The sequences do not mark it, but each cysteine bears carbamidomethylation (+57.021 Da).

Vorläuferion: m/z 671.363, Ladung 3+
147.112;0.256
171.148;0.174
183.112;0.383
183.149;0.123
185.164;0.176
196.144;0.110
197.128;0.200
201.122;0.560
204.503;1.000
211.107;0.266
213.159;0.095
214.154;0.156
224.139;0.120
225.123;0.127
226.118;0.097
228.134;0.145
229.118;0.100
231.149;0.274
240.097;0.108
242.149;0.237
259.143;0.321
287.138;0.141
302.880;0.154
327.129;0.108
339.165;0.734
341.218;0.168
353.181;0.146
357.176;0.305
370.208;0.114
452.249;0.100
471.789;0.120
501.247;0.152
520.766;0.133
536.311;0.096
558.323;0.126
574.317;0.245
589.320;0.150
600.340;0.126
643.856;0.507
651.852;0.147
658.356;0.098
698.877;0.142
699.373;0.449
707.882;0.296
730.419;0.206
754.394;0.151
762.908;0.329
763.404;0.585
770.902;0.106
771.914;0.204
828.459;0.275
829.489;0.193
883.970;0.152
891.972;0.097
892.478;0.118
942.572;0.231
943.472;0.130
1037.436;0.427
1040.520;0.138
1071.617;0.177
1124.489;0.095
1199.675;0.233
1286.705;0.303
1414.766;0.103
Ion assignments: 147.112 y1 | 574.317 y6 | 730.419 y7 | 829.489 y8 | 942.572 y9 | 471.789 y9^2 | 1071.617 y10 | 536.311 y10^2 | 1199.675 y12 | 600.340 y12^2 | 1286.705 y13 | 643.856 y13^2 | 1414.766 y14 | 707.882 y14^2 | 771.914 y15^2 | 828.459 y16^2 | 892.478 y17^2 | 229.118 b2 | 357.176 b3 | 698.877 y14-H2O^2 | 699.373 y14-NH3^2 | 762.908 y15-H2O^2 | 763.404 y15-NH3^2 | 211.107 b2-H2O | 339.165 b3-H2O | 452.249 b4-H2O | 201.122 a2 | 185.164 int. LV-CO | 213.159 int. LV | 214.154 int. QL-CO | 228.134 int. VQ | 242.149 int. QL | 341.218 int. VQL | 370.208 int. QLQ
Candidate peptides:
1. Q[+0.9840]VQLQQSGAELVRPGSSVK, probability 98%
Modified residues: deamidation on Q1
Elemental formula: C85H146N26O30
Cleavages seen: 12 of 18
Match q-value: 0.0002
From protein: B2 18-5 monoclonal anti-human butyrylcholinesterase (BChE) heavy chain variable region (A0A0M3SU23)
Taxon: Mus musculus
Observed mass: 2011.067 Da

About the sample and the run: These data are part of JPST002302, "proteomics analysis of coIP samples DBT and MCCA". The biological material was derived from Mus musculus. The sample: treatment: anti-MCCA antibody pull-down. The digesting enzyme was trypsin. Setup: Q Exactive, HCD.